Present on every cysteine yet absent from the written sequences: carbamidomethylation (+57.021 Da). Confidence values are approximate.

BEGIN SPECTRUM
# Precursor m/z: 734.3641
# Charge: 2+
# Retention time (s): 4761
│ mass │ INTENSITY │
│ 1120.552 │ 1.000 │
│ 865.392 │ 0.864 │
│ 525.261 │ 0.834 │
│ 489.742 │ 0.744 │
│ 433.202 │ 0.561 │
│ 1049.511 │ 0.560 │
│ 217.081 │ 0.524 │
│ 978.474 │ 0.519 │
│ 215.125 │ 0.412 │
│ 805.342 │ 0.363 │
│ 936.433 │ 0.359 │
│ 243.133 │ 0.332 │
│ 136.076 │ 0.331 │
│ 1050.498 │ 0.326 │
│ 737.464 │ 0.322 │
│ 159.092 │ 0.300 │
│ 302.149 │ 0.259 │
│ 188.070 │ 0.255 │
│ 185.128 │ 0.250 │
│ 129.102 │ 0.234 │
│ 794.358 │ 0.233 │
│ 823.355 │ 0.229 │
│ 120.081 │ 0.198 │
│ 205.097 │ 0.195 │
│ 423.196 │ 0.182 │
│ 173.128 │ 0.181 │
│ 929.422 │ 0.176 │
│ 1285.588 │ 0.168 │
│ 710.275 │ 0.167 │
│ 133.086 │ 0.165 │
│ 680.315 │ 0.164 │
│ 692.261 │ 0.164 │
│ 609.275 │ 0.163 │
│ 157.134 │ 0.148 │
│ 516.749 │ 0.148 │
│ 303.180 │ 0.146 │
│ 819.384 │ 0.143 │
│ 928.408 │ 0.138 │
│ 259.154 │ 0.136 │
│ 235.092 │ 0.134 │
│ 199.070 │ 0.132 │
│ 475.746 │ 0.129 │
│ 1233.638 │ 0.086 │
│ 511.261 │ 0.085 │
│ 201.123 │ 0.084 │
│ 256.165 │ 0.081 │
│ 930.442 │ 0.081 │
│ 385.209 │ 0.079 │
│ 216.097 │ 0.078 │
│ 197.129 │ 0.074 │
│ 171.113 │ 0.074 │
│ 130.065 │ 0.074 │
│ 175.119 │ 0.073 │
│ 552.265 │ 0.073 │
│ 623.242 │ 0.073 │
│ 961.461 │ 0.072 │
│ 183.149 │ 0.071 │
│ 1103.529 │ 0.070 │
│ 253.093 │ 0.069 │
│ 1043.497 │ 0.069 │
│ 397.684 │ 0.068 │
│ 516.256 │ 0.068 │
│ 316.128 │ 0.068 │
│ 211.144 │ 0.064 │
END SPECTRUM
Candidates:
  DHGLWANALAALES, probability 99%
Elemental formula: C65H98N18O21
Calculated mass: 1466.7154 Da
Precursor mass error: -1.2 ppm
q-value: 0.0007
Precursor neutral mass: 1466.714 Da
Order taken from the database: D1-H2, G3-L4, E13-S14
Identified fragments:
b11	1120.55
b8	865.39
b10^2	525.26
b9^2	489.74
b8^2	433.20
b10	1049.51
y2-H2O	217.08
b9	978.47
internal LE	243.13
imm. W	159.09
internal AL	185.13
b7	794.36
b4	423.20
b6	680.32
b5	609.28
internal AL-CO	157.13
b10-NH3^2	516.75
y2	235.09
b12	1233.64
internal ALA	256.17
internal AALE	385.21
internal GL	171.11
b11-NH3^2	552.27
b9-NH3	961.46
b11-NH3	1103.53
b2	253.09
b7^2	397.68
b10-H2O^2	516.26

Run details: Digestion: trypsin. Instrument = Q Exactive; fragmentation = HCD.